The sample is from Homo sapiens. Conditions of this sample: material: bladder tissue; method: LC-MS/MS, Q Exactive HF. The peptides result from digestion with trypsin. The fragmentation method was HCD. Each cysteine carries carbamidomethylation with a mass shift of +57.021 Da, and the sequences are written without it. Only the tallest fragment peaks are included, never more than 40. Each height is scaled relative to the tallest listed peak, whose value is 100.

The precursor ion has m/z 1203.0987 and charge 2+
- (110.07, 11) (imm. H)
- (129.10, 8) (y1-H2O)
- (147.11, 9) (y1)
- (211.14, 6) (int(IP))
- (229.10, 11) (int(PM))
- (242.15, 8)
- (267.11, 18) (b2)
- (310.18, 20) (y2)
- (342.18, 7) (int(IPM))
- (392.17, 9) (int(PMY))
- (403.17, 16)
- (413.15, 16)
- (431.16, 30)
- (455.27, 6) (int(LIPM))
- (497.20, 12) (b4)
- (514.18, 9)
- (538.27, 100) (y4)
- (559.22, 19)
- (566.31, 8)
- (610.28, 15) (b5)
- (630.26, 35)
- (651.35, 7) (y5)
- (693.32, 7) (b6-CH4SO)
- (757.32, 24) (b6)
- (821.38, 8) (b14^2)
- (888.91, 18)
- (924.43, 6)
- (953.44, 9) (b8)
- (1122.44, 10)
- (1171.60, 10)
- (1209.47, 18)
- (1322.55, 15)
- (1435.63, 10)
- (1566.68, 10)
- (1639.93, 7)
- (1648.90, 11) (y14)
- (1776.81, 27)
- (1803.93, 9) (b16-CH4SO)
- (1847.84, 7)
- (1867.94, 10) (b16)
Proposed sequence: HETEIM(ox)PVFQGLNELIPMYK
ID confidence: 0.99
Also possible: -
Formula: C109H169N25O32S2; Theoretical neutral mass: 2404.1807 Da; Error: +0.9 ppm; Explained intensity: 53%; Cleavages seen: 10 of 19; Organism: Homo sapiens